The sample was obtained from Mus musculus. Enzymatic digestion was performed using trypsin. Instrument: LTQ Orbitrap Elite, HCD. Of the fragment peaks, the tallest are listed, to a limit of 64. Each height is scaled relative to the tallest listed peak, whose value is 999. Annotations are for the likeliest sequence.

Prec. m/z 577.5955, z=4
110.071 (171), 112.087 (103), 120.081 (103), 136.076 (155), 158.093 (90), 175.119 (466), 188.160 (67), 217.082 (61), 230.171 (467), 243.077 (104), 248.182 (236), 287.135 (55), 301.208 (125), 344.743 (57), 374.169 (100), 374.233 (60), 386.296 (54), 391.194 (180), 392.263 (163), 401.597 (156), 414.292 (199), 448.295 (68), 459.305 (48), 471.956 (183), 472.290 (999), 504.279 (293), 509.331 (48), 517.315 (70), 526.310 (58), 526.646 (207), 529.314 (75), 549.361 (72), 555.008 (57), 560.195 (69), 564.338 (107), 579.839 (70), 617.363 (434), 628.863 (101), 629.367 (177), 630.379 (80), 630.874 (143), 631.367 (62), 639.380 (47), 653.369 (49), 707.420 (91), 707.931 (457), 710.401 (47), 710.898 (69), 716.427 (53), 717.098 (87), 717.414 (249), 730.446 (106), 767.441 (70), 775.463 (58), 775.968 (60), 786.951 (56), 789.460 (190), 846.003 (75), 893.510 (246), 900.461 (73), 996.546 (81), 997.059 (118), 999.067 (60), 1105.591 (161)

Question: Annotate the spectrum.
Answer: y1+ (175.119), y3+ (391.194), y4+ (504.279), y5+ (617.363), y6+ (730.446), y7+ (893.510), y9+ (1105.591), b4+++ (401.597), b6++ (707.931), b6+++ (472.290), b7++ (789.460), b7+++ (526.646), b8++ (846.003), b8+++ (564.338), y1-NH3+ (158.093), y2-NH3+ (287.135), y3-NH3+ (374.169), int SE (217.082), imm. R-NH3 (112.087), imm. Y (136.076), whole tag (230.171)

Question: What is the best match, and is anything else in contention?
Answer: [+229.1629]-K[+229.1629]EK[+229.1629]EPDYILLSER
Match probability: 0.99

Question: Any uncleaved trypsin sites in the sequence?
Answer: No cut occurred after K1 and K3, so the count is 2.

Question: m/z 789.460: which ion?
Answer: m/z: 789.460 | Ion: b7++ | Description: the first 7 residues (KEKEPDY), charge 2+

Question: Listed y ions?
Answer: y1, y3, y4, y5, y6, y7 and y9.